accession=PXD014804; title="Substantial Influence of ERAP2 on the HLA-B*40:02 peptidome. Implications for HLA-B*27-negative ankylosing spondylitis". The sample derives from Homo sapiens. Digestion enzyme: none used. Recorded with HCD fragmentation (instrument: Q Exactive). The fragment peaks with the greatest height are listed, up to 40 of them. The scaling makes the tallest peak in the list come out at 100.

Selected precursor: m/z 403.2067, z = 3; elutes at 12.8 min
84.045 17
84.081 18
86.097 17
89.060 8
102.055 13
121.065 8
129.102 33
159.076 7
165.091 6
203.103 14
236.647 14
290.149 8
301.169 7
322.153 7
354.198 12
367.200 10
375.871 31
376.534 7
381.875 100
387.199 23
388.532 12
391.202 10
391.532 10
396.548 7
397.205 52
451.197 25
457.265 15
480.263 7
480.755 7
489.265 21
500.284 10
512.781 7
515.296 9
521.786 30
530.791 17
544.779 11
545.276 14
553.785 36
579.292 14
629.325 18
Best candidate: TERIEKERM[+15.9949] (very strong)
Modifications: oxidation on M9
Molecular formula: C48H86N16O18S
Theoretical neutral mass: 1206.6027 Da
Precursor mass error: -3.6 ppm
Share of listed intensity explained: 71%
Cleavages seen: 8 of 8
Protein's organism: Homo sapiens
Measured neutral mass: 1206.598 Da
Peak identities: 84.045 imm(E-H2O); 84.081 imm(K-NH3); 86.097 imm(L/I); 102.055 imm(E); 203.103 a2; 290.149 y4++; 322.153 y2; 381.875 prec-CH4SO+++; 387.199 b3; 397.205 prec-H2O+++; 451.197 y3; 457.265 y7-CH4SO++; 480.263 y7-H2O++; 480.755 y7-NH3++; 489.265 y7++; 500.284 b4; 512.781 b8-H2O++; 515.296 y4-CH4SO; 521.786 b8++; 544.779 y8-H2O++; 545.276 y8-NH3++; 553.785 y8++; 579.292 y4; 629.325 b5